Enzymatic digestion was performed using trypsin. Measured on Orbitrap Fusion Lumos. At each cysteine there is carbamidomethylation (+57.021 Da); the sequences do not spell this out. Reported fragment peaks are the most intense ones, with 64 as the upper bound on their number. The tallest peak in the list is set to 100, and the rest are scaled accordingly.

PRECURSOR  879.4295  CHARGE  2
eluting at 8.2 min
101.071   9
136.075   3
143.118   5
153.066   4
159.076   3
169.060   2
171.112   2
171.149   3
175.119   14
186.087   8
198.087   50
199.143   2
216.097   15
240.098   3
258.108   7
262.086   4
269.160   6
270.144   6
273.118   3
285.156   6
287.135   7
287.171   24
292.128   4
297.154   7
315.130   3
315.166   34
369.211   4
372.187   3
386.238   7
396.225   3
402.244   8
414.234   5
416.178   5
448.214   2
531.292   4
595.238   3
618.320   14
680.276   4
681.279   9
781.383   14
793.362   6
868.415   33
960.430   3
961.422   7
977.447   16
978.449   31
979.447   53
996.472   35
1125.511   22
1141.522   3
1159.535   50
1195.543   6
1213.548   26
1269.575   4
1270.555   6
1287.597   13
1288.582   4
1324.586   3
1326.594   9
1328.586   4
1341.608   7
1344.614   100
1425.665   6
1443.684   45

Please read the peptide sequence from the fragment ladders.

With a charge of 2+, the precursor at m/z 879.4295 amounts to 1756.844 Da as a neutral molecule.

Reading the y ions from the C-terminus, with water plus a proton (19.018) as the start:
y1 175.119: +156.101 = R
y3 402.244: +227.125 = maybe A + R, or L/I + N, or Q + V; order not shown
y4 531.292: +129.048 = E
y5 618.320: +87.028 = S
y6 781.383: +163.063 = Y
y7 868.415: +87.032 = S
y8 996.472: +128.057 = Q
y9 1159.535: +163.063 = Y
y10 1287.597: +128.062 = Q
y11 1344.614: +57.017 = G
y12 1443.684: +99.070 = V
The last y ion falls 314.17 short of MH+, which corresponds to maybe K + W; order not shown

b-ion series, N-terminus onward, starting at 1.007 (a proton):
b 216.097: +215.090 = maybe N + T, or Q + S; order not shown
b 315.166: +99.069 = V
b 414.234: +99.068 = V

From these steps alone: <215.090>VVGQYQSYSE<227.125>R.

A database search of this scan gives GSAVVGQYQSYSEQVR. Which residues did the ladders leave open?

- GSA: calculated 215.091, observed 215.090
- QV: calculated 227.127, observed 227.125
Total: 1756.838 Da calculated, 1756.844 Da from the precursor.

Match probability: 0.99
Peaks accounted for: y11 at 1344.614 | y8-17 at 979.447 | y9 at 1159.535 | b3-18 at 198.087 | y12 at 1443.684 | y8 at 996.472 | b4 at 315.166 | y7 at 868.415 | a4 at 287.171 | b3 at 216.097 | y5 at 618.320 | y6 at 781.383 | y1 at 175.119 | y10 at 1287.597 | y11-18 at 1326.594 | imm Q at 101.071 | int(GQ) at 186.087 | y3 at 402.244 | b4-18 at 297.154 | a5 at 386.238 | int(EQ) at 258.108 | int(VGQ) at 285.156 | y12-18 at 1425.665 | int(AV-28) at 143.118 | b5 at 414.234 | y4 at 531.292 | int(QY) at 292.128 | y10-18 at 1269.575 | y9-18 at 1141.522 | int(VV-28) at 171.149 | int(EQ-18) at 240.098 | b5-18 at 396.225 | imm Y at 136.075 | int(SA) at 159.076 | int(AV) at 171.112 | int(VV) at 199.143